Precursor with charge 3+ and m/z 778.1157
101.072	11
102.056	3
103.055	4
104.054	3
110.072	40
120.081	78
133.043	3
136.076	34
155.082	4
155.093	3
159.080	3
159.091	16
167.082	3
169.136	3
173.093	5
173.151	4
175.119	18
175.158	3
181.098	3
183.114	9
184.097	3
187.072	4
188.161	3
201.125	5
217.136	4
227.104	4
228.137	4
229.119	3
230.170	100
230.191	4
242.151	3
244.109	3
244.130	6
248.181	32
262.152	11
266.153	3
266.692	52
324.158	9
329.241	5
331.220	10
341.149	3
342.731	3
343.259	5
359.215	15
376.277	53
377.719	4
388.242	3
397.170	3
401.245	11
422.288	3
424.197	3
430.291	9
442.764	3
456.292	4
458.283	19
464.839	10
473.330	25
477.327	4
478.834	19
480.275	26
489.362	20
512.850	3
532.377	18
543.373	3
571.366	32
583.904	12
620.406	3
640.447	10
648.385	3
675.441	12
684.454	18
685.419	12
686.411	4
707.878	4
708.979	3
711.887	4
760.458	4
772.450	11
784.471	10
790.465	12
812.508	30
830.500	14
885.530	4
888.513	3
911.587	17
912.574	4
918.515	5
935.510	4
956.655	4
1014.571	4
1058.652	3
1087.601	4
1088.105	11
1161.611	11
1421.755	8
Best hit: [TMT6plex]-EVLLQVFLSDASPGDK[TMT6plex]R
P(correct): 99%
PTMs: a TMT 6/10/11-plex tag on the N-terminus and a TMT 6/10/11-plex tag on K16 | Molecular formula: C99[13C]8H176N24[15N]2O31 | Mass error: +2.1 ppm | Share of listed intensity explained: 48% | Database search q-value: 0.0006 | Protein match: Vitellogenin domain-containing protein (APOB, A0ABI7X5H2) | Organism: Felis catus | Precursor neutral mass: 2331.325 Da | Order not fixed by the main ion series: S9-D10, P13-D15
Peak labels: imm(Q) 101.072, imm(E) 102.056, imm(F) 120.081, y1 175.119, whole tag 230.170, y2 2+ 266.692, a1 331.220, b1 359.215, y5 2+ 401.245, a2 430.291, b2 458.283, y7 2+ 480.275, y2 532.377, a3 543.373, b3 571.366, b4 684.454, y4-H2O 686.411, precursor-NH3 3+ 772.450, b5 812.508, y6 888.513, b6 911.587, b7 1058.652, y9 1161.611, y11 1421.755

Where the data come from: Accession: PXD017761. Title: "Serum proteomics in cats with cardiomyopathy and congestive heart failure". Sample source (organism): Felis catus. Conditions of this sample: material: serum. Proteins were digested with trypsin. Measurements were performed with Q Exactive as the instrument.